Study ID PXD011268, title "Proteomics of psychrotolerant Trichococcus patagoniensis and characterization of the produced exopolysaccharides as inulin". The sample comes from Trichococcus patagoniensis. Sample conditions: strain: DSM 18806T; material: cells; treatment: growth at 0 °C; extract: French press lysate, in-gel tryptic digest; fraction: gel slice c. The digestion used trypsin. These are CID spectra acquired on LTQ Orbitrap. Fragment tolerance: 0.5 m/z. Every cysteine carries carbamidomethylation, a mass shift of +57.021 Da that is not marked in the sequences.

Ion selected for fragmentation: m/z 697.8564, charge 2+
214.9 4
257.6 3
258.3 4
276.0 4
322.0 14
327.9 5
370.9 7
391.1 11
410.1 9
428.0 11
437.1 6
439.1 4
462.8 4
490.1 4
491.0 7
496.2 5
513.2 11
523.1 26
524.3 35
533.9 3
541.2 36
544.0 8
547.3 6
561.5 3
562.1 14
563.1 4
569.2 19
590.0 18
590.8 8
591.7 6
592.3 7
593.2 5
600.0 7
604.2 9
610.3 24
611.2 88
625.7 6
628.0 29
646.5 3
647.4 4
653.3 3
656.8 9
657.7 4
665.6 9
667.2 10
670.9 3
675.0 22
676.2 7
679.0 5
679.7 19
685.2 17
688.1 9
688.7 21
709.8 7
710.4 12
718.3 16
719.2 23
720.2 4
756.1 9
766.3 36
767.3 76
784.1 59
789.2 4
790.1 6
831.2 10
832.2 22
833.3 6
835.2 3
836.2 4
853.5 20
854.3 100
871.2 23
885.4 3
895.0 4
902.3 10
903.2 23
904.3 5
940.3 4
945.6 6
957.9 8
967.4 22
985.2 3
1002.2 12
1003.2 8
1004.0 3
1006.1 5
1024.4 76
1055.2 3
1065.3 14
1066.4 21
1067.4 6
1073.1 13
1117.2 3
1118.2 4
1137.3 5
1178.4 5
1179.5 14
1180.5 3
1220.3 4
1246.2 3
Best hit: SGLLGLSGVSSDM[Oxidation]R - confident
Mods: oxidation on M13; Calculated mass: 1393.6871 Da; Bond coverage: 11 of 13; Protein: Acetate kinase (ackA, A0A2T5IR71); Location: 272-285; Observed mass: 1393.698 Da; Residues whose order the peaks leave open: S1-G2, M13-R14
Peaks accounted for:
322.0  y2+
410.1  b5-H2O+
428.0  b5+ or y8++
437.1  y3+
513.2  a6+ or y10++
524.3  y4+
541.2  b6+
569.2  y11++
610.3  b7-H2O+
611.2  y5+
625.7  y12++
685.2  b8+
688.7  parent-H2O++
710.4  y6+
766.3  b9-H2O+
767.3  y7+
836.2  y8-H2O+
854.3  y8+
967.4  y9+
1024.4  y10+